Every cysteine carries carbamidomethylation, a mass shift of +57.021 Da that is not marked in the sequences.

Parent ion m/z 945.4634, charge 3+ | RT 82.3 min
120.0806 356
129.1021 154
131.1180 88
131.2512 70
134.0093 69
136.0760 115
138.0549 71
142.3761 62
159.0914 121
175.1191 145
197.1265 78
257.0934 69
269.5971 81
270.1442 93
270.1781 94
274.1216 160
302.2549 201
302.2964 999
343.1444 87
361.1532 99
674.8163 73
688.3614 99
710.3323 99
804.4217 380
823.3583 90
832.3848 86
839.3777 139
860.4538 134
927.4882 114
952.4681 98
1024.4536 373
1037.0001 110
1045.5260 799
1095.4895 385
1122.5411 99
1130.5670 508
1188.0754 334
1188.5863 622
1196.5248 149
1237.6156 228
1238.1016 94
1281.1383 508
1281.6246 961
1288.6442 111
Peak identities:
- 175.1191: y1 +R
- 710.3323: y6
- 839.3777: y7 +E
- 1024.4536: y9 +GQ
- 1095.4895: y10 +A
- 1196.5248: y11 +T
- 1045.5260: y19^2
- 1130.5670: y21^2 +GI
- 1188.0754: y22^2 +D
- 1237.6156: y23^2 +V
- 1281.1383: y24^2 +S
- 274.1216: b2 +IC
- 361.1532: b3 +S
- 952.4681: y17-18^2
- 1037.0001: y19-17^2
- 343.1444: b3-18
- 120.0806: imm. F
- 1188.5863: y22^2 isotope
Match: ICSVDGIPARLDILDTAGQEEFGAMR (90%)
Modifications: only the fixed ones; Elemental formula: C120H196N34O41S2; Precursor mass error: -1.9 ppm; Intensity explained: 53%; Backbone bonds with an ion: 11 of 25; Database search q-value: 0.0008; Order taken from the database: I1-C2, G6-I7, P8-D15, G18-Q19, E21-M25

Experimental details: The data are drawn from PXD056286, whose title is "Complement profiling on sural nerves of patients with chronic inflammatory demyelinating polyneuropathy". The sample material stems from Homo sapiens. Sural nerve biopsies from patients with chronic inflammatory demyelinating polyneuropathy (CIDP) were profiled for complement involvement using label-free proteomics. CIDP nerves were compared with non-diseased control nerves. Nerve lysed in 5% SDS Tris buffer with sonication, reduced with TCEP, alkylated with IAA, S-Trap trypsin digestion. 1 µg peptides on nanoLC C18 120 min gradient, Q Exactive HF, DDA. The sample: material: sural nerve. Digestion was done with trypsin. Fragmentation by HCD; spectra measured on Q Exactive HF.